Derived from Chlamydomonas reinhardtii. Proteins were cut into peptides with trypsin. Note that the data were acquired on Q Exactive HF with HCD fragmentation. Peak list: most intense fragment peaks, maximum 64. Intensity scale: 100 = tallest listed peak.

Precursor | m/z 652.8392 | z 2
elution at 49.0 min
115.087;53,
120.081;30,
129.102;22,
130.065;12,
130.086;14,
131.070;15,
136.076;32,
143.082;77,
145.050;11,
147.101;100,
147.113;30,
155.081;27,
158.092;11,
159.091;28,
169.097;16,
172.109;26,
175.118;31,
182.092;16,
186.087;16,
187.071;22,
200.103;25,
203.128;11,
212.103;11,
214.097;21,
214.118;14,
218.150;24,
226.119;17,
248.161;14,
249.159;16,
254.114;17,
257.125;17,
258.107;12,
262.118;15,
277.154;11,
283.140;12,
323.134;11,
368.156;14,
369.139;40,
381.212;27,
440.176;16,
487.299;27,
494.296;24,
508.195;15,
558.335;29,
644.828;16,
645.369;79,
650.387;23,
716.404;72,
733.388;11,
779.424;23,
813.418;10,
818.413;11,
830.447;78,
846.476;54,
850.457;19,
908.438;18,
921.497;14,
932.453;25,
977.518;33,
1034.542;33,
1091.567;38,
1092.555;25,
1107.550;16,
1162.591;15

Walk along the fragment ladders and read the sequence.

The precursor is at m/z 652.8392, its charge is 2+, and its neutral mass is 1303.664 Da.

y-ion series, C-terminus onward, starting at 19.018 (water plus a proton):
y1 175.118: +156.100 = R
y? 487.299: +312.181 = a gap that this step does not resolve
y? 558.335: +71.036 = A
y? 645.369: +87.034 = S
y? 716.404: +71.035 = A
y? 830.447: +114.043 = N
y? 977.518: +147.071 = F
y? 1034.542: +57.024 = G
y? 1091.567: +57.025 = G
y? 1162.591: +71.024 = A
Taking the last y ion from MH+ leaves 142.08 = possibly A + A

b series from the N-terminal end, starting value H+ (1.007):
b2 143.082: +142.075 = possibly A + A
b3 214.118: +71.036 = A

That gives (142.075 Da)AGGFNASA(312.181 Da)R; these steps do not settle the rest.

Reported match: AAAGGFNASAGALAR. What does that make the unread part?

- AA: calculated 142.074, observed 142.075
- GALA: calculated 312.180, observed 312.181
Whole peptide: calculated 1303.663 Da, measured 1303.664.

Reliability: 99%
Peak labels: 115.087 -> a2 | 120.081 -> immonium F | 143.082 -> b2 | 158.092 -> y1-NH3 | 175.118 -> y1 | 186.087 -> AGG internal | 214.118 -> b3 | 257.125 -> AAGG internal | 262.118 -> GGF internal | 487.299 -> y5 | 558.335 -> y6 | 645.369 -> y7 | 716.404 -> y8 | 813.418 -> y9-NH3 | 830.447 -> y9 | 977.518 -> y10 | 1034.542 -> y11 | 1091.567 -> y12 | 1162.591 -> y13
Apparently also in the isolation window: QAADAAEGVLYAK, 2+, precursor 653.84. Ions: 147.113 -> y1 | 200.103 -> b2 | 218.150 -> y2 | 381.212 -> y3 | 494.296 -> y4 | 650.387 -> y6 | 779.424 -> y7